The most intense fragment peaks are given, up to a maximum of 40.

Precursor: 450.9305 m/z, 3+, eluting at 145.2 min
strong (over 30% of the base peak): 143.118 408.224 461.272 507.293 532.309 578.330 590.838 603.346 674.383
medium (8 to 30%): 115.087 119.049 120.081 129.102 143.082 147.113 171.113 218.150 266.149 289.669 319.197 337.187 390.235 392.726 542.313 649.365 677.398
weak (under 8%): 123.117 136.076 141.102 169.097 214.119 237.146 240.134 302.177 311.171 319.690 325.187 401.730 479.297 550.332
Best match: GLPPAAAVAAAAATAK (confidence 99%)
Modifications: none
Molecular formula: C60H103N17O18
Error: +2.2 ppm
Matched intensity: 88%
From protein: Poly(U)-binding-splicing factor PUF60 (PUF60, Q9UHX1)
Organism: Homo sapiens
Precursor neutral mass: 1349.770 Da
Stretches of unproven order: G1-L2, P4-A6
Fragment ions:
m/z 147.113: y1
m/z 218.150: y2
m/z 319.197: y3
m/z 390.235: y4
m/z 461.272: y5
m/z 532.309: y6
m/z 603.346: y7
m/z 302.177: y7(2+)
m/z 674.383: y8
m/z 542.313: y13(2+)
m/z 590.838: y14(2+)
m/z 171.113: b2
m/z 507.293: b6
m/z 578.330: b7
m/z 677.398: b8
m/z 129.102: y1-18
m/z 143.118: a2
m/z 479.297: a6
m/z 550.332: a7
m/z 115.087: internal-AA-28
m/z 141.102: internal-PA-28
m/z 143.082: internal-AA
m/z 169.097: internal-PA
m/z 214.119: internal-AAA
m/z 240.134: internal-PAA
m/z 266.149: internal-PPA
m/z 311.171: internal-PAAA
m/z 337.187: internal-PPAA
m/z 408.224: internal-PPAAA

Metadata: The sample under study is from Homo sapiens. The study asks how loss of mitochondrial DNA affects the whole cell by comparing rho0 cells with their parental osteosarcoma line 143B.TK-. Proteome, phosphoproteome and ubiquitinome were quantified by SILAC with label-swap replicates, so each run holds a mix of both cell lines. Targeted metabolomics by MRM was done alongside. Sample details: material: cells; strain: 143B.TK- and its rho0 derivative (mixed); method: SILAC labelling, Q Exactive; silac mix: rho0 cells versus parental 143B.TK- cells. Ions fragmented via HCD.